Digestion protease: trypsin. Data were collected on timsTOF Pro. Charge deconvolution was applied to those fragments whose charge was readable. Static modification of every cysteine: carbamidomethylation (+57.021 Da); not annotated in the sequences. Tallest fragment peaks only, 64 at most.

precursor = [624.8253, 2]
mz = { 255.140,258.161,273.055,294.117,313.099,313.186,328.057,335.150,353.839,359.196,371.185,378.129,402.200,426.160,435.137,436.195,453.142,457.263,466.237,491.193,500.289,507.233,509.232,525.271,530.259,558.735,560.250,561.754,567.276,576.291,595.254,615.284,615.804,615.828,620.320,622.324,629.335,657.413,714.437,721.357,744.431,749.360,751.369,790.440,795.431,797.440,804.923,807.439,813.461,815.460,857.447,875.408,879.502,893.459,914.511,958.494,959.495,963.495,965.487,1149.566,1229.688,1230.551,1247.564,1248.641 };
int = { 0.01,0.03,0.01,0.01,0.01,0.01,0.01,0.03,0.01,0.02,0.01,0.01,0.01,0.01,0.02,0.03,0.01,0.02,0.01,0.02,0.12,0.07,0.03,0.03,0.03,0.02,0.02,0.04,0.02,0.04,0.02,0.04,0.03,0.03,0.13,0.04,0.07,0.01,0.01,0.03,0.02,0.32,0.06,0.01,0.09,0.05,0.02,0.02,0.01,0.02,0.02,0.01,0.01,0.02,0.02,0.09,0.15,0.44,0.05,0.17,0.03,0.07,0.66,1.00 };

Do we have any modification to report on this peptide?
Yes. The peptide carries the following: hydroxyisobutyrylation on K3.

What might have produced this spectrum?
VWK[hydroxyisobutyryl]ELATCR
Confidence: good, 90%

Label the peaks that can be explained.
parent	1248.64
y7	963.50
y6	749.36
y8	1149.57
y5	620.32
b3	500.29
b6-H2O	795.43
b4	629.34
y4	507.23
y2	335.15
internal WK[hydroxyisobutyryl]E	530.26
a2	258.16
y3	436.20
parent-H2O 2+	615.83
internal K[hydroxyisobutyryl]EL	457.26
b7	914.51
b6	813.46

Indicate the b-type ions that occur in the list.
b3, b4, b6 and b7.

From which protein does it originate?
Myosin light chain kinase, smooth muscle (Mylk, Q6PDN3), residues 1399 to 1407.

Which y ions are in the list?
y2, y3, y4, y5, y6, y7 and y8.